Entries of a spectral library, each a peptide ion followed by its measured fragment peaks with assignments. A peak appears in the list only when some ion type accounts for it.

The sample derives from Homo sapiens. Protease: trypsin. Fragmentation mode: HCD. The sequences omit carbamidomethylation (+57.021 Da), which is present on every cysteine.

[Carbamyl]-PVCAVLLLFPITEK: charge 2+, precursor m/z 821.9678
113.071 14 a1
120.081 88 immonium F
129.103 16 y1-H2O
133.043 8 immonium C(cam)
141.066 43 b1
147.112 11 y1
211.144 14 PI internal
212.140 8 a2
232.074 9 CA internal
240.135 29 b2
331.142 29 VCA internal
377.203 16 y3
400.164 32 b3
471.207 54 b4
570.271 83 b5
587.340 100 y5
683.351 33 b6
734.406 60 y6
847.486 40 y7
960.568 35 y8
1073.652 36 y9
1172.729 11 y10
Posterior probability: 0.99